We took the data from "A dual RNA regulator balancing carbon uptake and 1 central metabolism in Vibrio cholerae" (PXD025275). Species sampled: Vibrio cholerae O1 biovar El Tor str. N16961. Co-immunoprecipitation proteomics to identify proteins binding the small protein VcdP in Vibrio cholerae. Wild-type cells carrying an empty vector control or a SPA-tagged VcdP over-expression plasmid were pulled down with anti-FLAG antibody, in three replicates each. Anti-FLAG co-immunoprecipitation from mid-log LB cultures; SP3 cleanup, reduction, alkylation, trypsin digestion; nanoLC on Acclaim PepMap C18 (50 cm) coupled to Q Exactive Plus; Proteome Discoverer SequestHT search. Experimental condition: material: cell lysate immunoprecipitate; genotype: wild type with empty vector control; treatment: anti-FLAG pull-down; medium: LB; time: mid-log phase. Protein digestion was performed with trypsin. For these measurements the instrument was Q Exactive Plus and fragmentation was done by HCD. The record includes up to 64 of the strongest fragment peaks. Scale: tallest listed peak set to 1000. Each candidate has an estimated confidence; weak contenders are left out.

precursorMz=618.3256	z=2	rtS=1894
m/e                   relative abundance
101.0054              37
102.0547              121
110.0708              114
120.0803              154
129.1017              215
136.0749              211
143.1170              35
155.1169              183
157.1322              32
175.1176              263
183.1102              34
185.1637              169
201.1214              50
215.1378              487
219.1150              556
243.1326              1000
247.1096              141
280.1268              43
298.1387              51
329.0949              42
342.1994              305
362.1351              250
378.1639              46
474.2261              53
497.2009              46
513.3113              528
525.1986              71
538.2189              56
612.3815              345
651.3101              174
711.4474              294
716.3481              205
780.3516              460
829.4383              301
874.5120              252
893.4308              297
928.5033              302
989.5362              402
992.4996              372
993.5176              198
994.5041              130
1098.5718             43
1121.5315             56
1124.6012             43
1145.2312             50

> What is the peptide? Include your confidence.
M[Oxidation]VDYVVPAGIR
ID confidence: high, 99%

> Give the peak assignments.
a2 at 219.1150, y5 at 513.3113, y9 at 989.5362, y6 at 612.3815, y7 at 711.4474, y1 at 175.1176, y8 at 874.5120, b3 at 362.1351, imm Y at 136.0749, b2 at 247.1096, b4 at 525.1986, b3-CH4SO at 298.1387, int VDY at 378.1639, a4 at 497.2009, b2-CH4SO at 183.1102

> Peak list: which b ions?
b2, b3 and b4.

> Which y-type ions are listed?
y1, y5, y6, y7, y8 and y9.

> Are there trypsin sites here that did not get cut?
None present.